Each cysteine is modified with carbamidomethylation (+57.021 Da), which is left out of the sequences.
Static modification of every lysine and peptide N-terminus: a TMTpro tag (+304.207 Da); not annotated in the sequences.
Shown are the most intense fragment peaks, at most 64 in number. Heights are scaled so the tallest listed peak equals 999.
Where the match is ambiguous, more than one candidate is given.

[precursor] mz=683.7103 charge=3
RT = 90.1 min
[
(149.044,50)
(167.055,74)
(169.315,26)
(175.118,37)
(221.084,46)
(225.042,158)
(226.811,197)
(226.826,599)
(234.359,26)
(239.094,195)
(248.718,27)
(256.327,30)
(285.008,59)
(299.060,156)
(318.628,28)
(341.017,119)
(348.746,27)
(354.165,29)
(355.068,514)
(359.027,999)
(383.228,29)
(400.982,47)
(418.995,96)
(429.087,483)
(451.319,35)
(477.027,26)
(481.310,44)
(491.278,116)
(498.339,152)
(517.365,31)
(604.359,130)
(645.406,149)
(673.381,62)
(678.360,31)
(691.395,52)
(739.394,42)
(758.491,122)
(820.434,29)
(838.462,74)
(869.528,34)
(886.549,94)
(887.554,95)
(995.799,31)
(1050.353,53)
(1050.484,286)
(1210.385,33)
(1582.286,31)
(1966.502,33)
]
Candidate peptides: {"GELSEDDIQLFPLLR": 0.99}
Modifications: only the fixed ones; Molecular formula: C86[13C]7H150N20[15N]2O29; Calculated monoisotopic mass: 2048.1115 Da; Share of listed intensity explained: 24%; Backbone bonds with an ion: 10 of 14; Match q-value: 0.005; Measured neutral mass: 2048.109 Da; Specificity: one end was not made by the enzyme; Residues whose order the peaks leave open: G1-E2, P12-L14
Ions assigned: 1050.48 b7 | 498.34 y4 | 645.41 y5 | 604.36 b3 | 758.49 y6 | 491.28 b2 | 887.55 y7 isotope | 886.55 y7 | 673.38 b4-H2O | 691.40 b4 | 481.31 y4-NH3 | 175.12 y1 | 869.53 y7-NH3 | 820.43 b5

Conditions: Proteins were subjected to digestion with trypsin. The experiment used Orbitrap Fusion Lumos as its mass spectrometer.